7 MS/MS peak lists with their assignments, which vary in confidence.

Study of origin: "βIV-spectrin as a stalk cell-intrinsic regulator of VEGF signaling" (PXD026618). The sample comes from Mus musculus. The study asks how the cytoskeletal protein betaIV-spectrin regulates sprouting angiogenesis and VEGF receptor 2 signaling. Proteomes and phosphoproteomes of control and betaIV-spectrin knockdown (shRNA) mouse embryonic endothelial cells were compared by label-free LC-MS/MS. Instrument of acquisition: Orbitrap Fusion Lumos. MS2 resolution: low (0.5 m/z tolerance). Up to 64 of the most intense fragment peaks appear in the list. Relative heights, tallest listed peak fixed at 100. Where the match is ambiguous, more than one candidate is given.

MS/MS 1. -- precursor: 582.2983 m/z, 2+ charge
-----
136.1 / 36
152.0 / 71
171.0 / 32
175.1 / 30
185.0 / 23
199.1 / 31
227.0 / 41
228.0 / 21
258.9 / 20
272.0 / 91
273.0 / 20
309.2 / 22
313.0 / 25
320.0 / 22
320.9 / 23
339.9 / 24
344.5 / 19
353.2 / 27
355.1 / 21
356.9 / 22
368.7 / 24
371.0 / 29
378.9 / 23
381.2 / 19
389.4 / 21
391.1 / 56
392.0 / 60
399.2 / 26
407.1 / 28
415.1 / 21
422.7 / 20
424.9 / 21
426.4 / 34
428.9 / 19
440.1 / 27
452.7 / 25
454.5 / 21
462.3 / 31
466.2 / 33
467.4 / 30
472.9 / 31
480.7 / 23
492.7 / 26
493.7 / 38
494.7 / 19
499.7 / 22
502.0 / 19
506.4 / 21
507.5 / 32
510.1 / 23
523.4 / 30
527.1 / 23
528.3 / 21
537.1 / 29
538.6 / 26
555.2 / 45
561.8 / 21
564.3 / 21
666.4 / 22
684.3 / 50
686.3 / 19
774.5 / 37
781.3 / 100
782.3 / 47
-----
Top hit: none found

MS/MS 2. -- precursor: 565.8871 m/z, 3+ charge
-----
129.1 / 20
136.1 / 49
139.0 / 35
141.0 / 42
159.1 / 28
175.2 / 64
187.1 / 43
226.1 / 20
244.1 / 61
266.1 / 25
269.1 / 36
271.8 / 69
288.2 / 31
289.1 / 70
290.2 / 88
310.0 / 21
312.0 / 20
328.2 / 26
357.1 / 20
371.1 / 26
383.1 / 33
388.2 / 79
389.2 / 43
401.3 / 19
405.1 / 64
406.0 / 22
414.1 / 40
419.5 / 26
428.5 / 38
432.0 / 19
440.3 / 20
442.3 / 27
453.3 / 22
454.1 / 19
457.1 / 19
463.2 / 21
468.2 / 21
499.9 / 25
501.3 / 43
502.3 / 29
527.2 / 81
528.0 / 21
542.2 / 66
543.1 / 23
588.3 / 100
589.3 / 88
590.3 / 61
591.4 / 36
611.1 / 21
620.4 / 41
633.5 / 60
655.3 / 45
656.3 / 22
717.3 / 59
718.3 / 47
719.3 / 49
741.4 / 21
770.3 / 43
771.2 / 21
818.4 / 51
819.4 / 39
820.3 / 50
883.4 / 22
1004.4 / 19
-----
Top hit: ADGATS(+79.97)DDLDLHDDR (confidence 85%); else ADGAT(+79.97)SDDLDLHDDR (confidence 10%)
Elemental formula: C63H99N20O33P; Error: -1.6 ppm; Backbone bonds with an ion: 10 of 14
Fragment matches (top candidate):
-----
129.1 / 20 (none)
136.1 / 49 (none)
139.0 / 35 (none)
141.0 / 42 (none)
159.1 / 28 (a2)
175.2 / 64 (y1)
187.1 / 43 (b2)
226.1 / 20 (b3-18)
244.1 / 61 (b3)
266.1 / 25 (none)
269.1 / 36 (none)
271.8 / 69 (none)
288.2 / 31 (none)
289.1 / 70 (none)
290.2 / 88 (y2)
310.0 / 21 (none)
312.0 / 20 (none)
328.2 / 26 (none)
357.1 / 20 (none)
371.1 / 26 (none)
383.1 / 33 (none)
388.2 / 79 (none)
389.2 / 43 (none)
401.3 / 19 (none)
405.1 / 64 (y3)
406.0 / 22 (y3 13C)
414.1 / 40 (none)
419.5 / 26 (none)
428.5 / 38 (none)
432.0 / 19 (none)
440.3 / 20 (none)
442.3 / 27 (y7^2)
453.3 / 22 (none)
454.1 / 19 (none)
457.1 / 19 (none)
463.2 / 21 (none)
468.2 / 21 (none)
499.9 / 25 (y8^2)
501.3 / 43 (none)
502.3 / 29 (none)
527.2 / 81 (none)
528.0 / 21 (none)
542.2 / 66 (y4)
543.1 / 23 (y4 13C)
588.3 / 100 (none)
589.3 / 88 (none)
590.3 / 61 (none)
591.4 / 36 (none)
611.1 / 21 (none)
620.4 / 41 (none)
633.5 / 60 (none)
655.3 / 45 (y5)
656.3 / 22 (y5 13C)
717.3 / 59 (none)
718.3 / 47 (none)
719.3 / 49 (none)
741.4 / 21 (none)
770.3 / 43 (y6)
771.2 / 21 (y6 13C)
818.4 / 51 (none)
819.4 / 39 (none)
820.3 / 50 (none)
883.4 / 22 (y7)
1004.4 / 19 (none)
-----

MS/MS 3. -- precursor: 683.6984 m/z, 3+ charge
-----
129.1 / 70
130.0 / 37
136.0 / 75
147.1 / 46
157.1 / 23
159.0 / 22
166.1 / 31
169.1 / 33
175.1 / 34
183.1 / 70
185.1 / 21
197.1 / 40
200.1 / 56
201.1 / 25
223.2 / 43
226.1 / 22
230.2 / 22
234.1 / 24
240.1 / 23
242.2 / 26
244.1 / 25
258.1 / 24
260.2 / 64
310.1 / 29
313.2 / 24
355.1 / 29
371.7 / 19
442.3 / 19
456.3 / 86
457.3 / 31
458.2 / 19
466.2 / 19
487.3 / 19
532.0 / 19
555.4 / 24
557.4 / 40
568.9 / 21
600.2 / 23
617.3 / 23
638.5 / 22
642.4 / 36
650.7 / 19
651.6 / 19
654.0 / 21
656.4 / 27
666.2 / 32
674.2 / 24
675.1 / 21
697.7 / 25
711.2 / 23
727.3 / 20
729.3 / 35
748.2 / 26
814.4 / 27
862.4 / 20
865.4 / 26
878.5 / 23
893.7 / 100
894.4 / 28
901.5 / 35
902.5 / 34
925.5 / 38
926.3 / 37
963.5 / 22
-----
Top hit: none found

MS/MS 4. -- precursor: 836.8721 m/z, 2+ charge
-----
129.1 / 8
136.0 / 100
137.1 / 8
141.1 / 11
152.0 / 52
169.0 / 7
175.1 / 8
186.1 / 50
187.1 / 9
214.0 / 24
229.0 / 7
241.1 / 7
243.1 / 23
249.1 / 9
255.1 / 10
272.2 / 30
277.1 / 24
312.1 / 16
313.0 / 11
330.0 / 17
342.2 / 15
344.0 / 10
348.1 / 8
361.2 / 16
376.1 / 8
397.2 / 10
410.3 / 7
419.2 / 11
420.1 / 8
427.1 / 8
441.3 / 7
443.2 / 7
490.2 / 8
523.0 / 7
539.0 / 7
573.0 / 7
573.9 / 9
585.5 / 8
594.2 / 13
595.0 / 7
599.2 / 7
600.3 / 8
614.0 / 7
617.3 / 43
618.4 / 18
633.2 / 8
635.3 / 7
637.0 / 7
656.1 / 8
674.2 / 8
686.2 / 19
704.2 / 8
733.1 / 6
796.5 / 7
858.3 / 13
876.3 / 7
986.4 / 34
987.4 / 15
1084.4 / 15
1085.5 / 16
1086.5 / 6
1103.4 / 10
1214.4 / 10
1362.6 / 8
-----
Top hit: NVFEVGAGDS(+79.97)PTFPR (confidence 98%)
Elemental formula: C71H106N19O26P; Error: +0.1 ppm; Backbone bonds with an ion: 8 of 14
Fragment matches:
-----
129.1 / 8 (none)
136.0 / 100 (none)
137.1 / 8 (none)
141.1 / 11 (none)
152.0 / 52 (none)
169.0 / 7 (none)
175.1 / 8 (y1)
186.1 / 50 (a2)
187.1 / 9 (none)
214.0 / 24 (b2)
229.0 / 7 (none)
241.1 / 7 (none)
243.1 / 23 (none)
249.1 / 9 (none)
255.1 / 10 (y2-17)
272.2 / 30 (y2)
277.1 / 24 (none)
312.1 / 16 (none)
313.0 / 11 (none)
330.0 / 17 (none)
342.2 / 15 (none)
344.0 / 10 (b3-17)
348.1 / 8 (none)
361.2 / 16 (b3)
376.1 / 8 (none)
397.2 / 10 (none)
410.3 / 7 (none)
419.2 / 11 (y3)
420.1 / 8 (none)
427.1 / 8 (none)
441.3 / 7 (y7-18^2)
443.2 / 7 (none)
490.2 / 8 (b4)
523.0 / 7 (none)
539.0 / 7 (none)
573.0 / 7 (none)
573.9 / 9 (none)
585.5 / 8 (none)
594.2 / 13 (none)
595.0 / 7 (none)
599.2 / 7 (none)
600.3 / 8 (y5-17)
614.0 / 7 (none)
617.3 / 43 (y5)
618.4 / 18 (y5 13C)
633.2 / 8 (none)
635.3 / 7 (none)
637.0 / 7 (none)
656.1 / 8 (none)
674.2 / 8 (none)
686.2 / 19 (y6-98)
704.2 / 8 (none)
733.1 / 6 (none)
796.5 / 7 (none)
858.3 / 13 (y8-98)
876.3 / 7 (none)
986.4 / 34 (y10-98)
987.4 / 15 (y10-98 13C)
1084.4 / 15 (y10)
1085.5 / 16 (y11-98)
1086.5 / 6 (y11-98 13C)
1103.4 / 10 (none)
1214.4 / 10 (none)
1362.6 / 8 (none)
-----

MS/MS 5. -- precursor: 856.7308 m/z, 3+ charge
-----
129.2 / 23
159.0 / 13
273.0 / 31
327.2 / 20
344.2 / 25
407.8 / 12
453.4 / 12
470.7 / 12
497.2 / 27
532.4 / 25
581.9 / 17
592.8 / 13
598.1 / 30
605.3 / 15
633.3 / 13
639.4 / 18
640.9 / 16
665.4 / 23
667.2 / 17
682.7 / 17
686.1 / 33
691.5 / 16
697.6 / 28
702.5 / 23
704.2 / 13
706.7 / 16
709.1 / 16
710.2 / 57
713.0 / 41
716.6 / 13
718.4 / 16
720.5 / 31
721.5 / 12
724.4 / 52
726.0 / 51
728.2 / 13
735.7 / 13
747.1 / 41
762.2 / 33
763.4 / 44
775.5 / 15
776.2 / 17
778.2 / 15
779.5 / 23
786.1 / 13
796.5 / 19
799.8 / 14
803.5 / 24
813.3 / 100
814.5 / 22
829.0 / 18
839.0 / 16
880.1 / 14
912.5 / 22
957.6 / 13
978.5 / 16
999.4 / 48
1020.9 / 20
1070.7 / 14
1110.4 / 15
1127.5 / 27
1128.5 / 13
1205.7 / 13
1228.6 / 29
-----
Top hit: none found

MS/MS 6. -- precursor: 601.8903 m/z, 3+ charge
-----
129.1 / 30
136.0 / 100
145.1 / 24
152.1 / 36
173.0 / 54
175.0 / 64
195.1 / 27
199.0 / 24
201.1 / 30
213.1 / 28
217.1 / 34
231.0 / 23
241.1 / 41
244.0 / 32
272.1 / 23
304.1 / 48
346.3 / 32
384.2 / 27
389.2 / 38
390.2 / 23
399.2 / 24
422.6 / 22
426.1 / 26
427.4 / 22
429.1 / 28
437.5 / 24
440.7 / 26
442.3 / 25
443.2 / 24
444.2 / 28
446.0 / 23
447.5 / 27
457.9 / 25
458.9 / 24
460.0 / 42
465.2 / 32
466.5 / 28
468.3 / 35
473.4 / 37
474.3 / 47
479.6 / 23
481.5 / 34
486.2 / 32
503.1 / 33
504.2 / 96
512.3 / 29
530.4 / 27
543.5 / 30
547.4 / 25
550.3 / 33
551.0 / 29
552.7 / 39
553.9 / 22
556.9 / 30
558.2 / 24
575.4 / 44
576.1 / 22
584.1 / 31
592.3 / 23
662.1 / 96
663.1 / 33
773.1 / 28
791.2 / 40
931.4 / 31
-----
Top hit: EESEEGNS(+79.97)AESAAEER (confidence 60%); else EES(+79.97)EEGNSAESAAEER (confidence 35%)
Fragment matches (top candidate):
-----
129.1 / 30 (none)
136.0 / 100 (none)
145.1 / 24 (none)
152.1 / 36 (none)
173.0 / 54 (none)
175.0 / 64 (y1)
195.1 / 27 (none)
199.0 / 24 (none)
201.1 / 30 (none)
213.1 / 28 (none)
217.1 / 34 (none)
231.0 / 23 (a2)
241.1 / 41 (none)
244.0 / 32 (none)
272.1 / 23 (none)
304.1 / 48 (y2)
346.3 / 32 (none)
384.2 / 27 (none)
389.2 / 38 (none)
390.2 / 23 (none)
399.2 / 24 (none)
422.6 / 22 (b8-98^2 or y8-18^2)
426.1 / 26 (none)
427.4 / 22 (none)
429.1 / 28 (none)
437.5 / 24 (none)
440.7 / 26 (none)
442.3 / 25 (none)
443.2 / 24 (none)
444.2 / 28 (none)
446.0 / 23 (none)
447.5 / 27 (none)
457.9 / 25 (none)
458.9 / 24 (none)
460.0 / 42 (none)
465.2 / 32 (none)
466.5 / 28 (none)
468.3 / 35 (none)
473.4 / 37 (none)
474.3 / 47 (none)
479.6 / 23 (none)
481.5 / 34 (none)
486.2 / 32 (none)
503.1 / 33 (none)
504.2 / 96 (y4)
512.3 / 29 (none)
530.4 / 27 (none)
543.5 / 30 (none)
547.4 / 25 (none)
550.3 / 33 (none)
551.0 / 29 (none)
552.7 / 39 (none)
553.9 / 22 (none)
556.9 / 30 (none)
558.2 / 24 (y5-17)
575.4 / 44 (y5)
576.1 / 22 (none)
584.1 / 31 (none)
592.3 / 23 (none)
662.1 / 96 (y6)
663.1 / 33 (y6 13C)
773.1 / 28 (y14^2)
791.2 / 40 (y7)
931.4 / 31 (none)
-----

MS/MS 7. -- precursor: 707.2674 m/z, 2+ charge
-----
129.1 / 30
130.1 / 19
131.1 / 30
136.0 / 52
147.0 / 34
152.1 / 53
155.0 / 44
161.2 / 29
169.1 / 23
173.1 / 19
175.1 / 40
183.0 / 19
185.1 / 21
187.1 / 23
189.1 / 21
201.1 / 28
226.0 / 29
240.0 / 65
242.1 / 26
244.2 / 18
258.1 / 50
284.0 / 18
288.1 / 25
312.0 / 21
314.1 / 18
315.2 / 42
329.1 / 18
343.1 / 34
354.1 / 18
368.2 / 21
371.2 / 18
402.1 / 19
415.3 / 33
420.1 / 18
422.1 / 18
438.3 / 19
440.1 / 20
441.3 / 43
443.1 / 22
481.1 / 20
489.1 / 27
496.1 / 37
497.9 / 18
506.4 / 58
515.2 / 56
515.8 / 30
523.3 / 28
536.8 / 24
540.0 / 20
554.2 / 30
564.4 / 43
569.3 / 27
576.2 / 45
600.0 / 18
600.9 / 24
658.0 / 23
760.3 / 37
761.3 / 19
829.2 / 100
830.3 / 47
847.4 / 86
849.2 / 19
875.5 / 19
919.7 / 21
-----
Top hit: TSS(+79.97)LSS(+79.97)DSSNLR (confidence 60%); else TSS(+79.97)LS(+79.97)SDSSNLR (confidence 15%); else TS(+79.97)SLSS(+79.97)DSSNLR (confidence 5%)
Fragment matches (top candidate):
-----
129.1 / 30 (none)
130.1 / 19 (none)
131.1 / 30 (none)
136.0 / 52 (none)
147.0 / 34 (none)
152.1 / 53 (none)
155.0 / 44 (none)
161.2 / 29 (a2)
169.1 / 23 (none)
173.1 / 19 (none)
175.1 / 40 (y1)
183.0 / 19 (none)
185.1 / 21 (none)
187.1 / 23 (none)
189.1 / 21 (b2)
201.1 / 28 (none)
226.0 / 29 (none)
240.0 / 65 (none)
242.1 / 26 (none)
244.2 / 18 (none)
258.1 / 50 (b3-98)
284.0 / 18 (none)
288.1 / 25 (y2)
312.0 / 21 (none)
314.1 / 18 (none)
315.2 / 42 (none)
329.1 / 18 (none)
343.1 / 34 (none)
354.1 / 18 (none)
368.2 / 21 (none)
371.2 / 18 (b4-98)
402.1 / 19 (y3)
415.3 / 33 (none)
420.1 / 18 (none)
422.1 / 18 (none)
438.3 / 19 (none)
440.1 / 20 (none)
441.3 / 43 (none)
443.1 / 22 (none)
481.1 / 20 (none)
489.1 / 27 (y4)
496.1 / 37 (none)
497.9 / 18 (none)
506.4 / 58 (none)
515.2 / 56 (none)
515.8 / 30 (none)
523.3 / 28 (none)
536.8 / 24 (none)
540.0 / 20 (none)
554.2 / 30 (none)
564.4 / 43 (y10-98^2)
569.3 / 27 (none)
576.2 / 45 (y5)
600.0 / 18 (none)
600.9 / 24 (none)
658.0 / 23 (none)
760.3 / 37 (y7-98)
761.3 / 19 (y7-98 13C)
829.2 / 100 (none)
830.3 / 47 (none)
847.4 / 86 (y8-98)
849.2 / 19 (none)
875.5 / 19 (none)
919.7 / 21 (none)
-----